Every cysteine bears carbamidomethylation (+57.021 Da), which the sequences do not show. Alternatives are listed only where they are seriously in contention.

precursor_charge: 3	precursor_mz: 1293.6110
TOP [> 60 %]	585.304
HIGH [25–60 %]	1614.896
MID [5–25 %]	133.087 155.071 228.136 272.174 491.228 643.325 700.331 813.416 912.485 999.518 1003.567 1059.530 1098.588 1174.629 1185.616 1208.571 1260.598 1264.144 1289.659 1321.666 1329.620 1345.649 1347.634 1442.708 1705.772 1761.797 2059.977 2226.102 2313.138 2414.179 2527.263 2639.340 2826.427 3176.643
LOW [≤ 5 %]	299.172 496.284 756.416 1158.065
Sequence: IALSYAHSTDSNSIGEDLNALSDSACSVSVLDPSEPR selected as M+1 0.90
Modified residues: only the fixed ones; Formula: C161H257N45O64S; Protein match: 1-phosphatidylinositol 3-phosphate 5-kinase (PIKFYVE, Q9Y2I7); Taxon: Homo sapiens; Neutral mass: 3877.811 Da (M+1 peak); Residues the ladder does not order: I1-H7, S8-D10, S11-N12, I14-D17, L18-A20, S22-A25, P33-E35, P36-R37
Identified fragments:
- 585.304: y5
- 272.174: y2
- 999.518: y9
- 1705.772: y16
- 1059.530: b10
- 700.331: y6
- 813.416: y7
- 1347.634: b13
- 1185.616: y11
- 2059.977: b20
- 1442.708: b14-H2O
- 1761.797: b17
- 1329.620: b13-H2O
- 1345.649: y12
- 1260.598: b12
- 228.136: internal-LN
- 1098.588: y10
- 912.485: y8
- 756.416: b7
- 299.172: internal-LNA

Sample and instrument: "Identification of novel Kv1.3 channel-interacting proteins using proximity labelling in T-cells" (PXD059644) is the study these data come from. Species: Homo sapiens. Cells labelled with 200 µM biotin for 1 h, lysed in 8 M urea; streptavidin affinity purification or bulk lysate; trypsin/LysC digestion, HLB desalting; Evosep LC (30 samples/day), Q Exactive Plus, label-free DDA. Sample details: strain: Jurkat clone E6-1; material: cells; medium: RPMI-1640 with 10% FBS. Protease used: trypsin. Fragment m/z values are singly charged equivalents where a charge could be assigned, and as recorded otherwise.